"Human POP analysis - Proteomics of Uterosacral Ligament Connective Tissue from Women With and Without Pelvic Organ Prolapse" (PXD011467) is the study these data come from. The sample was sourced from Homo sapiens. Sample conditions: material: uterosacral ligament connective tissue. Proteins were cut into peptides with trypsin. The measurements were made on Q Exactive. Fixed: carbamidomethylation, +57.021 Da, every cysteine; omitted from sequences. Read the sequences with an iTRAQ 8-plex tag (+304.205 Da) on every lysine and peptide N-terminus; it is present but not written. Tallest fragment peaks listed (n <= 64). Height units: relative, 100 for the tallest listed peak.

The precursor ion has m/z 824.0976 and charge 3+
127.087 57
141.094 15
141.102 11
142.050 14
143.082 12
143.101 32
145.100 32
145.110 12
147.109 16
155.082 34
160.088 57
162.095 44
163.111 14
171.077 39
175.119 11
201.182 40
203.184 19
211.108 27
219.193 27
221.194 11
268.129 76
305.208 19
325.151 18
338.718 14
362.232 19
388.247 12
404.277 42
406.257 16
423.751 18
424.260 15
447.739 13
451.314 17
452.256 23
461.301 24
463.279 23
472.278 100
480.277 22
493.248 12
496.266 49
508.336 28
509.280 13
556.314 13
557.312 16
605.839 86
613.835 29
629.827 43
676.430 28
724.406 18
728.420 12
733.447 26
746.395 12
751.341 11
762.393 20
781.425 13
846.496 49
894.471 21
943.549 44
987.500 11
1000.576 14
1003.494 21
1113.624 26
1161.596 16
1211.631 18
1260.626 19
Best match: TGP[Oxidation]P[Oxidation]GP[Oxidation]SGISGPP[Oxidation]GPP[Oxidation]GPAGK
Chance of being right: 70%
Neutral mass: 2469.271 Da
Explained peaks:
- 451.31: y1 +K
- 508.34: y2 +G
- 676.43: y4 +PA
- 338.72: y4++
- 733.45: y5 +G
- 846.50: y6 +P[Oxidation]
- 423.75: y6++
- 943.55: y7 +P
- 472.28: y7++
- 1000.58: y8 +G
- 1113.62: y9 +P[Oxidation]
- 557.31: y9++
- 605.84: y10++ +P
- 406.26: b1 +T
- 463.28: b2 +G
- 746.40: b5 +P[Oxidation]P[Oxidation]G
- 1003.49: b8 +P[Oxidation]SG
- 1260.63: b11 +ISG
- 268.13: GPP[Oxidation] internal
- 325.15: GPP[Oxidation]G internal